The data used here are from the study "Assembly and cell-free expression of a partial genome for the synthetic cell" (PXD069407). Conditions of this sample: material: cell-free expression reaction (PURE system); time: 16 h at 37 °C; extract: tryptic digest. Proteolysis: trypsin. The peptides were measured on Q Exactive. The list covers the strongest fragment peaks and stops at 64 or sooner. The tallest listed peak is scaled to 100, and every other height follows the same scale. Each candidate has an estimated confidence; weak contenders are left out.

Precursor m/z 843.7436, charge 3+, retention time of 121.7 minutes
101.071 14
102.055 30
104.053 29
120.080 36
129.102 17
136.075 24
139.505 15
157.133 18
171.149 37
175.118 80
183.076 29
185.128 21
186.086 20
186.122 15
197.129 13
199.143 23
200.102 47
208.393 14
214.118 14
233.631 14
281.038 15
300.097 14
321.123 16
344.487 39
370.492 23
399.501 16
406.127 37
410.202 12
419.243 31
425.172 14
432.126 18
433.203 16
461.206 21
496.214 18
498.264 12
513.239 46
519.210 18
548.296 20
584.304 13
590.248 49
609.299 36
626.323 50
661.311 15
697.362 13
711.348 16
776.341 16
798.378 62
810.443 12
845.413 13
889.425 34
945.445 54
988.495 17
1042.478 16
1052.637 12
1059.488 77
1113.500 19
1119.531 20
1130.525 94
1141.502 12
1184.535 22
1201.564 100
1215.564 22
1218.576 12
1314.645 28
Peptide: AQQNAIALM[Oxidation]EEIAANFSYEMIR
Est. probability: 0.99
Modified residues: oxidation on M9
Calculated mass: 2528.2039 Da
Precursor error: +2.0 ppm
Explained intensity: 66%
Bonds covered: 14 of 21
Source protein: Glycerol-3-phosphate acyltransferase (plsB, P58130)
Protein positions: 244-265
Neutral mass: 2528.209 Da
Stretches of unproven order: A1-Q2, Q3-A5, M9-E11, Y18-E19, M20-I21
Interpreted peaks:
  101.071 imm. Q
  102.055 imm. E
  104.053 imm. M
  120.080 imm. F
  136.075 imm. Y
  157.133 int AI-28
  175.118 y(1)
  183.076 b(2)-17
  185.128 int AI
  186.086 int NA
  200.102 b(2)
  406.127 int M[Oxidation]EE
  419.243 y(3)
  425.172 b(4)-17
  461.206 int ALM[Oxidation]E
  496.214 b(5)-17
  513.239 b(5)
  519.210 int LM[Oxidation]EE
  609.299 b(6)-17
  626.323 b(6)
  697.362 b(7)
  711.348 y(5)
  798.378 y(6)
  810.443 b(8)
  945.445 y(7)
  1059.488 y(8)
  1113.500 y(9)-17
  1130.525 y(9)
  1184.535 y(10)-17
  1201.564 y(10)
  1215.564 b(11)
  1314.645 y(11)